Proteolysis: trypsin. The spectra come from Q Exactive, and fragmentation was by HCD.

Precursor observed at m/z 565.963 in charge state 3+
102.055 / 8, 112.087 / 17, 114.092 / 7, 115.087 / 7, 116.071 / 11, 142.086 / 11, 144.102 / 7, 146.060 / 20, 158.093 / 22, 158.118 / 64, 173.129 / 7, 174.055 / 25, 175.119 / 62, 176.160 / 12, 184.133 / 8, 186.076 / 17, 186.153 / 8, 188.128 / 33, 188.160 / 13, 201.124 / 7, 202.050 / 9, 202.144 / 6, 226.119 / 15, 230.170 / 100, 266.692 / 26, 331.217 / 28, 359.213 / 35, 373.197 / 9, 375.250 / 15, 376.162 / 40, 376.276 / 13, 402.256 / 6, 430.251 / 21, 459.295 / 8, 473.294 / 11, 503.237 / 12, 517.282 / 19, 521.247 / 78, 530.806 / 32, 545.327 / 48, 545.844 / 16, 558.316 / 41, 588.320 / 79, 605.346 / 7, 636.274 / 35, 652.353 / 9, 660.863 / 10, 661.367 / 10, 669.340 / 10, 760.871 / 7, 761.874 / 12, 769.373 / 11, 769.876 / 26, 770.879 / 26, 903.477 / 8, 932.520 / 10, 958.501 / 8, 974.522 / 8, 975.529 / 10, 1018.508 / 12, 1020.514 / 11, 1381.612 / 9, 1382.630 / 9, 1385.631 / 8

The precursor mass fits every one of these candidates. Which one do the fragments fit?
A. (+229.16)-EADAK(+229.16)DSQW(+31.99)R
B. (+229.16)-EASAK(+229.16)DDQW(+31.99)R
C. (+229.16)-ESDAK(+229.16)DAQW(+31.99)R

The answer is B.

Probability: 0.90
Ions assigned:
230.170 → intact tag
588.320 → b4
521.247 → y3
175.119 → y1
376.162 → y2-NH3
359.213 → b1
636.274 → y4
530.806 → b6(2+)
331.217 → a1
158.093 → y1-NH3
430.251 → b2
517.282 → b3
112.087 → imm R-NH3
503.237 → y3-H2O
473.294 → b5(2+)
669.340 → y9(2+)
652.353 → b8(2+)
102.055 → imm E
402.256 → a2